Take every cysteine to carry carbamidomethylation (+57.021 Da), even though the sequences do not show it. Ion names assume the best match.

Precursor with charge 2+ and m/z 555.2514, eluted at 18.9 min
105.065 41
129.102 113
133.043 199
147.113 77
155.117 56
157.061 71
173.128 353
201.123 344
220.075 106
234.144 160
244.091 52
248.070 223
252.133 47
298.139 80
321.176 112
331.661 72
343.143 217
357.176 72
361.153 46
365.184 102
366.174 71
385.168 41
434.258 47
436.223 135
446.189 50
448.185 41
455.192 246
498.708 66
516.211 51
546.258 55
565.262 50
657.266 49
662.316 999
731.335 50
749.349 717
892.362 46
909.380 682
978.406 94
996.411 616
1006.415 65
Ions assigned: 147.113 = y1 | 234.144 = y2 | 365.184 = y3 | 436.223 = y4 | 565.262 = y5 | 662.316 = y6 | 331.661 = y6^2+ | 749.349 = y7 | 909.380 = y8 | 455.192 = y8^2+ | 996.411 = y9 | 498.708 = y9^2+ | 201.123 = b2 | 361.153 = b3 | 448.185 = b4 | 129.102 = y1-H2O | 731.335 = y7-H2O | 366.174 = y7-H2O^2+ | 446.189 = y8-H2O^2+ | 978.406 = y9-H2O | 343.143 = b3-H2O | 173.128 = a2 | 220.075 = internal SC-CO | 248.070 = internal SC | 298.139 = internal PEA | 385.168 = internal SPEA | 516.211 = internal PEAMS | 133.043 = immonium C(cam)
Sequence: LSCSPEAMSK - 99%
Molecular formula: C44H76N12O17S2
Calculated mass: 1108.4893 Da
Precursor error: -0.9 ppm
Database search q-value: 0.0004
Measured neutral mass: 1108.488 Da
Cleavage: one end was not made by the enzyme

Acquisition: Experimental condition: run type: standard; material: synthetic tryptic peptide pool. Spectra from Orbitrap Fusion ETD, fragmentation method HCD. Sample: chemically synthesised peptides.